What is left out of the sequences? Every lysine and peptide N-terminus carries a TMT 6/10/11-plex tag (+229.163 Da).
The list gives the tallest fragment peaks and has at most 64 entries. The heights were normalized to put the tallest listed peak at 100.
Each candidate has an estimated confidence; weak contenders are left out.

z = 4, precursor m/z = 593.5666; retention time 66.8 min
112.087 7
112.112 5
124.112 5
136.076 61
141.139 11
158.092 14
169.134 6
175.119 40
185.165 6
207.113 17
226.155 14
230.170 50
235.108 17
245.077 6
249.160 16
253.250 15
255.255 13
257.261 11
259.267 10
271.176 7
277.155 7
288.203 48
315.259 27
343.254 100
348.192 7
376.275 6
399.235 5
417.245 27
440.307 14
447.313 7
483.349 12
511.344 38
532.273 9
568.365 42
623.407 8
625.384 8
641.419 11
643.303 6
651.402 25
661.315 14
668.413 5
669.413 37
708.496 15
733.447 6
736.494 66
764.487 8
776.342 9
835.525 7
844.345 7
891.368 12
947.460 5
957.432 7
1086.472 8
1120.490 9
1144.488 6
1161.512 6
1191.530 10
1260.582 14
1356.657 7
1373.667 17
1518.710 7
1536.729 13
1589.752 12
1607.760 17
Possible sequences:
1. LPAGT[Dehydrated]IAYLVNRDDEDELR 35%
Precursor neutral mass: 2370.237 Da
Assignments:
112.087 7 immonium R-NH3
112.112 5 ?
124.112 5 ?
136.076 61 immonium Y
141.139 11 ?
158.092 14 y1-NH3+
169.134 6 ?
175.119 40 y1+
185.165 6 ?
207.113 17 internal AY-CO
226.155 14 ?
230.170 50 whole tag
235.108 17 internal AY
245.077 6 internal DE
249.160 16 internal YL-CO
253.250 15 ?
255.255 13 ?
257.261 11 ?
259.267 10 ?
271.176 7 y2-NH3+
277.155 7 internal YL
288.203 48 y2+
315.259 27 a1+
343.254 100 b1+
348.192 7 internal IAY
376.275 6 ?
399.235 5 y3-H2O+
417.245 27 y3+
440.307 14 b2+
447.313 7 ?
483.349 12 a3+
511.344 38 b3+
532.273 9 y4+
568.365 42 b4+
623.407 8 a5+
625.384 8 ?
641.419 11 ?
643.303 6 y5-H2O+
651.402 25 b5+
661.315 14 y5+
668.413 5 ?
669.413 37 ?
708.496 15 ?
733.447 6 ?
736.494 66 a6+
764.487 8 b6+
776.342 9 y6+
835.525 7 b7+
844.345 7 ?
891.368 12 y7+
947.460 5 ?
957.432 7 ?
1086.472 8 ?
1120.490 9 ?
1144.488 6 y9-NH3+
1161.512 6 y9+
1191.530 10 ?
1260.582 14 y10+
1356.657 7 ?
1373.667 17 y11+
1518.710 7 y12-H2O+
1536.729 13 y12+
1589.752 12 y13-H2O+
1607.760 17 y13+

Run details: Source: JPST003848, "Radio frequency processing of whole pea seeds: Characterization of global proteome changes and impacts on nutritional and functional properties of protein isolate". This sample is of Lathyrus oleraceus subsp. oleraceus origin. Sample conditions: material: seed protein isolate. The peptides come from proteins digested with trypsin. Instrument of acquisition: Q Exactive.